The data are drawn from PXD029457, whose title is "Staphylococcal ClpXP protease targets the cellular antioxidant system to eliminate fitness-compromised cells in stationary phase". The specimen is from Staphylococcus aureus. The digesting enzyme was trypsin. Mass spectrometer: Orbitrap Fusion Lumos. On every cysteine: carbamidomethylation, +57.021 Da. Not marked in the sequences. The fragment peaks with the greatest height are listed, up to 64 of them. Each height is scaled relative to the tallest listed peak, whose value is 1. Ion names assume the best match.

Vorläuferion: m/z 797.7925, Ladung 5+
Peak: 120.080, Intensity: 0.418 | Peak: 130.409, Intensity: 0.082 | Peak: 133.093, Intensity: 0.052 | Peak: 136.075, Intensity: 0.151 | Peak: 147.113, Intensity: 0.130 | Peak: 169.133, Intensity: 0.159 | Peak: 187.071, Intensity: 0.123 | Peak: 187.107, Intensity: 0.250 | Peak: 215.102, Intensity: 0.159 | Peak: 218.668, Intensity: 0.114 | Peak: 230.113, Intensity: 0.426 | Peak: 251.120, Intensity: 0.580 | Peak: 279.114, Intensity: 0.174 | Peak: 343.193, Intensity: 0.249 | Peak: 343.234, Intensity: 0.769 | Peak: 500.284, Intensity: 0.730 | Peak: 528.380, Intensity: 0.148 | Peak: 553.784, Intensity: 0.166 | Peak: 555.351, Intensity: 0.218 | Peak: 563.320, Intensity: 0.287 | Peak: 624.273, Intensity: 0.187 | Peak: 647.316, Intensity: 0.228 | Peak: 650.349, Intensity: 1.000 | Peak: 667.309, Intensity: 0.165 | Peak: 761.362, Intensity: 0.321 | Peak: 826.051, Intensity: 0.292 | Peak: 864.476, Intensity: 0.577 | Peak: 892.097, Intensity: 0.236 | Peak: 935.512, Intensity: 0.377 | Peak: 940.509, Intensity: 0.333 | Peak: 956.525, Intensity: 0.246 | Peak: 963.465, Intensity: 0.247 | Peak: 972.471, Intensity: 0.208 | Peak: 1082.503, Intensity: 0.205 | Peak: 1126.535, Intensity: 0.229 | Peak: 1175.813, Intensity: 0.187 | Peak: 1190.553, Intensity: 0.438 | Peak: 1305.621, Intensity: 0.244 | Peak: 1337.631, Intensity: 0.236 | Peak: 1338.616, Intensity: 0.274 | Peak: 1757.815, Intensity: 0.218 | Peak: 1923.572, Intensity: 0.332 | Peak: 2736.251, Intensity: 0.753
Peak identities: 650.349 [y6] | 343.234 [y3] | 251.120 [a2] | 864.476 [y8] | 120.080 [imm(F)] | 935.512 [y9] | 563.320 [y5] | 624.273 [b11++] | 279.114 [b2] | 136.075 [imm(Y)] | 147.113 [y1]
Assignment: MFSTGNHPVEM[Oxidation]LLPLHHLM[Oxidation]EAGFDVDVATLSGYPVK
How sure: 55%
Alternative assignments: none of these (confidence 45%)